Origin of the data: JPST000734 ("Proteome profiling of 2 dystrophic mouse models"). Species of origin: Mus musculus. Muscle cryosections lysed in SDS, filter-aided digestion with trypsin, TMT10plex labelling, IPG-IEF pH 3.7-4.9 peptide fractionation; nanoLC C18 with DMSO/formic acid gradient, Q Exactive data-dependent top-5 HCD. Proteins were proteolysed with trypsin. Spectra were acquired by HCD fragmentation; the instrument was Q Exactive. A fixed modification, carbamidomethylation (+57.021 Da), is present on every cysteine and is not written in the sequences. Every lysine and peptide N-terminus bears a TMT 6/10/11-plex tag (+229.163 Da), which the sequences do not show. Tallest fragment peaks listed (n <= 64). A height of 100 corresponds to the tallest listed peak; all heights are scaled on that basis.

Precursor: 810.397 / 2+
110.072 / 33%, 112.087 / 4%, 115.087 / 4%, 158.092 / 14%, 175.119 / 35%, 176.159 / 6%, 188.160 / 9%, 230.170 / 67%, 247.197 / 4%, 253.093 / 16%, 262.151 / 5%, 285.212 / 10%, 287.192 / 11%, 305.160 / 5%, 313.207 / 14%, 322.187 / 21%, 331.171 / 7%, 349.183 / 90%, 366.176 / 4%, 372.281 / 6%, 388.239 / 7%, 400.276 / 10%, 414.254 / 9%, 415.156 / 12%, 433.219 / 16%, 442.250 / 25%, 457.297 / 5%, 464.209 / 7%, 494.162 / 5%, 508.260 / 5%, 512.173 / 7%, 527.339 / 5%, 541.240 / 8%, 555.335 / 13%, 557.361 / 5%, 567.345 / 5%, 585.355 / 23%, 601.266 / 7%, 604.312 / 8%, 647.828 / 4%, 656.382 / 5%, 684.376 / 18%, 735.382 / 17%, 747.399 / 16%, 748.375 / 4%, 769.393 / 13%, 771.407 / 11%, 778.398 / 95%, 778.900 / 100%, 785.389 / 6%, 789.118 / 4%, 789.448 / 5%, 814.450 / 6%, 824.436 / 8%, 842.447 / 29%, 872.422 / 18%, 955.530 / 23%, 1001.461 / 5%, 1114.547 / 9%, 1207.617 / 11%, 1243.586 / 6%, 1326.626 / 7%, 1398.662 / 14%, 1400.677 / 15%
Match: M(ox)ELESALHDSSR (0.99)
Modified residues: oxidation on M1; Formula: C63[13C]4H111N18[15N]O25S; Monoisotopic mass: 1618.7824 Da; Matched intensity: 67%; Bond coverage: 10 of 11; From protein: Glypican-1 (Gpc1, Q9QZF2); Precursor neutral mass: 1618.779 Da
Fragment annotation:
110.072 / 33% = imm. H, 112.087 / 4% = imm. R-NH3, 115.087 / 4% = unassigned, 158.092 / 14% = y1-NH3, 175.119 / 35% = y1, 176.159 / 6% = unassigned, 188.160 / 9% = unassigned, 230.170 / 67% = whole tag, 247.197 / 4% = unassigned, 253.093 / 16% = unassigned, 262.151 / 5% = y2, 285.212 / 10% = unassigned, 287.192 / 11% = unassigned, 305.160 / 5% = unassigned, 313.207 / 14% = unassigned, 322.187 / 21% = ALH internal, 331.171 / 7% = y3-H2O, 349.183 / 90% = y3, 366.176 / 4% = LHD internal, 372.281 / 6% = unassigned, 388.239 / 7% = unassigned, 400.276 / 10% = unassigned, 414.254 / 9% = unassigned, 415.156 / 12% = unassigned, 433.219 / 16% = unassigned, 442.250 / 25% = b2-CH4SO, 457.297 / 5% = unassigned, 464.209 / 7% = y4, 494.162 / 5% = unassigned, 508.260 / 5% = unassigned, 512.173 / 7% = unassigned, 527.339 / 5% = unassigned, 541.240 / 8% = unassigned, 555.335 / 13% = b3-CH4SO, 557.361 / 5% = unassigned, 567.345 / 5% = unassigned, 585.355 / 23% = unassigned, 601.266 / 7% = y5, 604.312 / 8% = unassigned, 647.828 / 4% = unassigned, 656.382 / 5% = unassigned, 684.376 / 18% = b4-CH4SO, 735.382 / 17% = unassigned, 747.399 / 16% = unassigned, 748.375 / 4% = b4, 769.393 / 13% = unassigned, 771.407 / 11% = b5-CH4SO, 778.398 / 95% = precursor-CH4SO++, 778.900 / 100% = precursor-CH4SO++ isotope, 785.389 / 6% = y7, 789.118 / 4% = unassigned, 789.448 / 5% = unassigned, 814.450 / 6% = unassigned, 824.436 / 8% = unassigned, 842.447 / 29% = b6-CH4SO, 872.422 / 18% = y8, 955.530 / 23% = b7-CH4SO, 1001.461 / 5% = y9, 1114.547 / 9% = y10, 1207.617 / 11% = b9-CH4SO, 1243.586 / 6% = y11, 1326.626 / 7% = unassigned, 1398.662 / 14% = unassigned, 1400.677 / 15% = unassigned